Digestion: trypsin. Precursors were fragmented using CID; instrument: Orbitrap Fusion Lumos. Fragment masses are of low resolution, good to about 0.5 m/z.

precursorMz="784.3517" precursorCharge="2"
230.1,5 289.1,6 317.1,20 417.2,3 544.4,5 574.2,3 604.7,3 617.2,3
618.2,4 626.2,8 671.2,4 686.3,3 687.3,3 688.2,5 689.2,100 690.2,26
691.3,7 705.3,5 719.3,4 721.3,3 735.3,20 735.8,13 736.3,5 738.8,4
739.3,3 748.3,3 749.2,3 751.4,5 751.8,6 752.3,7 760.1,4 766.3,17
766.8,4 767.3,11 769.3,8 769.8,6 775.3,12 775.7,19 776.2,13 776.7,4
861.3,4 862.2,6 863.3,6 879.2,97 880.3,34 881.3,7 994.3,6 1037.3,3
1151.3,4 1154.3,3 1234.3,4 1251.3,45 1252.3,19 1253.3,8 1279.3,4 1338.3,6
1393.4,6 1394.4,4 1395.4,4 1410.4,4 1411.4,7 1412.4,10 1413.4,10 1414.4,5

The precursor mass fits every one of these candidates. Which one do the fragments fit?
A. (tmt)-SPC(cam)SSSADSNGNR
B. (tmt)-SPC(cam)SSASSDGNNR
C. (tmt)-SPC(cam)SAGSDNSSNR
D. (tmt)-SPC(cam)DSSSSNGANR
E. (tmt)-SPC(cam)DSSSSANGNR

Select D ((tmt)-SPC(cam)DSSSSNGANR).

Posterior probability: 0.99
Fragment ions:
ion	m/z
b1	317.1
y4	417.2
b3	574.2
y6	618.2
y12++	626.2
b4-H2O	671.2
y7-NH3	688.2
b4	689.2
b4 iso1	690.2
y7	705.3
a5	748.3
b5	776.2
y9-H2O	861.3
y9-NH3	862.2
b6	863.3
y9	879.2
y9 iso1	880.3
y10	994.3
b8	1037.3
b9	1151.3
y11	1154.3
y12-NH3	1234.3
y12	1251.3
y12 iso1	1252.3
b11	1279.3
b12	1393.4
b12 iso1	1394.4